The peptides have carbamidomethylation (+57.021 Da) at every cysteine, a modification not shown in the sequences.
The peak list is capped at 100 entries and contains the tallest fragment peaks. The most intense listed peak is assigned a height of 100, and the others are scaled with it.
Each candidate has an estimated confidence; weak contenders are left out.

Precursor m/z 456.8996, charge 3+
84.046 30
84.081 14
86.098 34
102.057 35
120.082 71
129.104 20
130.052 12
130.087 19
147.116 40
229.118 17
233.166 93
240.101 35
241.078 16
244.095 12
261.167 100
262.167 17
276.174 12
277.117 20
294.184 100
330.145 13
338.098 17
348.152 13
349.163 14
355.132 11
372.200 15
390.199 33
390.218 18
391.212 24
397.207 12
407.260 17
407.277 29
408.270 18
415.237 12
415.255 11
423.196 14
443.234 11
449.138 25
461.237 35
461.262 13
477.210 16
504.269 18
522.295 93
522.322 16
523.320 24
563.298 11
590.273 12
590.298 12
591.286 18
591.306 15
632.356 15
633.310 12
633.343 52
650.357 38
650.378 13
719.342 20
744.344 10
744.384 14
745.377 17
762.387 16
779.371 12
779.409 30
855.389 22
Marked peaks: 294.18 y2, 407.26 y3, 522.30 y4, 650.36 y5, 390.20 b3, 461.24 b4, 590.27 b5, 130.09 y1-NH3, 633.31 y5-NH3, 443.23 b4-H2O, 233.17 a2, 330.15 internal FEA-H2O, 348.15 internal FEA, 84.08 imm K-NH3, 86.10 imm L/I, 120.08 imm F
Match: LFEAEEQDLFK (99%)
Modified residues: none
Formula: C63H93N13O21
Precursor mass error: +11.7 ppm
Bond coverage: 7 of 10
Protein match: EH domain-containing protein 1 (EHD1, Q9H4M9)
Protein positions: 270-280
Protein's organism: Homo sapiens
Observed mass: 1367.677 Da
Order not fixed by the main ion series: L1-E3, F10-K11

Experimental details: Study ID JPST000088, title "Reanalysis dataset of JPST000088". Source organism: Homo sapiens. Protease for the digest: trypsin. Instrument of acquisition: TripleTOF 5600.